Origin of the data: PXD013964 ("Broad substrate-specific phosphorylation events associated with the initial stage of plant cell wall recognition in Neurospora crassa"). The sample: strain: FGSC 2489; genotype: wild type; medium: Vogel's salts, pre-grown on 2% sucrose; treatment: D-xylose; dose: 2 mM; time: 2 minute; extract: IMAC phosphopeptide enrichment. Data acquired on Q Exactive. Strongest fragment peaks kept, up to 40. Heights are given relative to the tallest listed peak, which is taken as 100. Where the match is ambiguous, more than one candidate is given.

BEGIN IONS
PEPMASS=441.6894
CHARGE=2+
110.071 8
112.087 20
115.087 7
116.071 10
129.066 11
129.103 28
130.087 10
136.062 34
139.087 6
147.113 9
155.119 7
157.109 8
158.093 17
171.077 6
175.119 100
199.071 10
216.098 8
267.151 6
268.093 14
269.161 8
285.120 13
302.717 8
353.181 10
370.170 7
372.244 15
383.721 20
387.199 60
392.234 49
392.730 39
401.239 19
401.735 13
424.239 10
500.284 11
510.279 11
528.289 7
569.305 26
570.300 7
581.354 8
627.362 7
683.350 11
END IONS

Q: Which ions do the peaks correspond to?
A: {"175.12": "y1+ +R", "387.20": "y3+ +PD", "500.28": "y4+ +L", "216.10": "b2+ +TN", "157.11": "y1-H2O+", "158.09": "y1-NH3+", "370.17": "y3-NH3+", "569.31": "y5-H3PO4+", "683.35": "y6-H3PO4+", "199.07": "b2-NH3+", "285.12": "b3-H3PO4+", "112.09": "imm(R-NH3)", "570.30": "y5-H3PO4+ iso1"}

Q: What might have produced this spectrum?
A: {"TNS[Phospho]LPDR": 0.99}

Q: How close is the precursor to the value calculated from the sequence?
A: That is an error of -0.2 ppm, since the calculated m/z is 441.6895.

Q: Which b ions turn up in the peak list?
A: b2.